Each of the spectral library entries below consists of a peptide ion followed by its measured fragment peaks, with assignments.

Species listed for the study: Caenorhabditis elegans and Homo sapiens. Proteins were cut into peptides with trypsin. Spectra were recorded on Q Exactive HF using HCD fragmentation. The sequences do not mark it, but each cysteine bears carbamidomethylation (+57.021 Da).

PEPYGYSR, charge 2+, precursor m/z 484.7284
- 70.066;100 (imm. P)
- 72.081;5
- 74.061;2
- 82.481;3
- 82.486;3
- 84.045;2 (imm. E-H2O)
- 84.081;7
- 86.097;14
- 101.072;2
- 102.055;3 (imm. E)
- 110.072;5
- 112.087;3 (imm. R-NH3)
- 115.086;2
- 118.086;2
- 120.081;2
- 128.082;2
- 129.103;7
- 129.112;2 (imm. R)
- 130.051;2
- 130.086;2
- 131.092;1
- 136.076;13 (imm. Y)
- 147.113;6
- 157.097;2
- 158.092;4 (y(1)-NH3)
- 175.105;2
- 175.119;17 (y(1))
- 181.097;2
- 181.854;1
- 187.144;2
- 197.127;2
- 199.108;91 (a(2))
- 199.139;2
- 199.181;2
- 201.124;2
- 209.091;2 (b(2)-H2O)
- 210.046;4
- 212.102;2
- 213.086;2
- 221.092;2 (int. YG)
- 225.087;2
- 227.103;35 (b(2))
- 233.128;20 (int. PY-CO)
- 245.124;4 (y(2)-NH3)
- 261.124;7 (int. PY)
- 262.150;5 (y(2))
- 274.187;4
- 302.728;2
- 318.143;6 (int. PYG)
- 371.679;28 (y(6)²⁺)
- 425.215;4 (y(3))
- 453.213;5
- 465.212;3 (y(4)-NH3)
- 481.214;3
- 482.236;30 (y(4))
- 540.253;1
- 628.270;2 (y(5)-NH3)
- 645.301;29 (y(5))
- 724.338;5 (y(6)-H2O)
- 725.324;6 (y(6)-NH3)
- 742.352;83 (y(6))
- 742.507;3
- 853.388;2 (y(7)-H2O)
- 871.391;5 (y(7))
Reliability: 0.99

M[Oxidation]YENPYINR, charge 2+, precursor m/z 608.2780
- 84.045;22 (imm. E-H2O)
- 84.082;25
- 86.097;100 (imm. L/I)
- 87.056;8 (imm. N)
- 101.072;23
- 102.056;16 (imm. E)
- 104.053;17 (imm. M)
- 110.072;32
- 115.087;11
- 120.081;19
- 128.082;11
- 129.066;19
- 129.102;34
- 130.087;19
- 136.076;31 (imm. Y)
- 141.066;11
- 143.081;7
- 147.113;38
- 152.071;7
- 158.092;9 (y(1)-NH3)
- 169.061;18
- 169.133;7
- 173.128;11
- 175.119;35 (y(1))
- 185.092;9
- 185.129;6
- 186.087;41
- 196.145;16
- 197.129;33
- 199.180;30
- 201.123;11
- 213.087;10
- 213.124;10
- 214.155;47
- 215.139;10
- 217.081;8
- 219.113;12
- 224.140;11
- 225.098;7
- 225.123;8
- 226.081;7
- 226.119;20
- 227.176;11
- 242.150;13
- 244.092;9
- 247.107;8 (b(2)-CH4SO)
- 258.145;7
- 261.155;12
- 267.116;21
- 283.111;36 (a(2))
- 284.161;11
- 289.162;15 (y(2))
- 311.106;17 (b(2))
- 402.245;8 (y(3))
- 440.149;9 (b(3))
- 459.267;7
- 662.364;35 (y(5))
- 678.364;10
- 732.341;6
- 759.372;9 (y(6)-NH3)
- 776.403;21 (y(6))
- 905.452;20 (y(7))
- 916.456;9
- 921.439;7
Reliability: 0.99

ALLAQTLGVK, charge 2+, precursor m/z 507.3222
- 72.081;13 (imm. V)
- 74.061;2 (imm. T)
- 84.045;2 (imm. Q-NH3)
- 84.081;6 (imm. K-NH3)
- 86.097;100 (imm. L/I)
- 87.056;3
- 88.040;2
- 101.071;6 (imm. Q)
- 102.055;3
- 110.072;4
- 120.081;11
- 129.103;8 (y(1)-H2O)
- 130.086;6 (y(1)-NH3)
- 136.076;17
- 143.118;5 (int. LG-CO)
- 146.060;3
- 147.113;13 (y(1))
- 157.098;2 (int. GV)
- 157.134;77 (a(2))
- 162.055;2
- 171.113;3 (int. LG)
- 174.055;4
- 175.119;6
- 183.113;2
- 183.150;3
- 185.129;49 (b(2))
- 185.165;23
- 199.180;7 (int. LL-CO)
- 200.105;3 (int. AQ)
- 201.124;21
- 210.054;5
- 211.143;2
- 213.160;6
- 215.139;2 (int. TL)
- 216.098;3
- 219.150;2
- 227.175;3 (int. LL)
- 229.119;4
- 230.151;2
- 246.181;3 (y(2))
- 258.145;2
- 294.147;4
- 298.212;7 (b(3))
- 301.152;2 (int. AQT)
- 302.713;2
- 303.202;13 (y(3))
- 313.186;3 (int. LAQ)
- 343.234;3
- 380.147;3
- 383.193;3
- 396.225;3
- 414.231;2 (int. LAQT)
- 416.287;7 (y(4))
- 517.334;12 (y(5))
- 571.395;7
- 627.382;4 (y(6)-H2O)
- 628.366;5 (y(6)-NH3)
- 645.390;10 (y(6))
- 686.417;5
- 716.430;31 (y(7))
- 722.380;3
- 783.439;3
- 800.460;12
- 829.513;22 (y(8))
Reliability: 0.99

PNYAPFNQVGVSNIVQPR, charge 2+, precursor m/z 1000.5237
- 138.055;12
- 147.113;18
- 159.077;6
- 169.097;7 (int. AP)
- 171.113;7
- 175.119;21 (y(1))
- 181.061;8
- 183.113;8
- 183.149;10
- 189.086;6
- 197.128;6
- 199.108;8
- 201.124;9
- 204.086;11
- 212.082;7
- 212.103;64 (b(2))
- 213.160;6 (int. IV)
- 216.098;48
- 217.134;7
- 219.149;6
- 226.118;7 (int. QP)
- 227.102;6
- 228.135;7 (int. QV)
- 240.097;9
- 243.108;9 (int. NQ)
- 253.093;14
- 258.145;6
- 272.171;20 (y(2))
- 302.730;6
- 315.165;16 (int. SNI)
- 324.130;11
- 347.172;6 (a(3))
- 359.170;6 (int. PFN)
- 375.166;58 (b(3))
- 400.231;9 (y(3))
- 401.184;7
- 411.160;6
- 418.209;7 (a(4))
- 446.206;21 (b(4))
- 451.219;6
- 487.229;16 (int. PFNQ)
- 499.299;7 (y(4))
- 559.285;34
- 586.303;6 (int. PFNQV)
- 777.927;10 (y(14)²⁺)
- 813.457;17 (y(7))
- 912.535;6 (y(8))
- 925.486;8
- 959.457;7
- 969.558;39 (y(9))
- 991.459;9
- 1068.620;27 (y(10))
- 1179.627;6
- 1196.670;9 (y(11))
- 1217.572;6
- 1310.717;11 (y(12))
- 1386.745;6
- 1441.671;7
- 1457.763;7
- 1530.677;6
- 1554.843;100 (y(14))
- 1625.876;11 (y(15))
- 1784.964;6
- 1785.925;6
Reliability: 0.99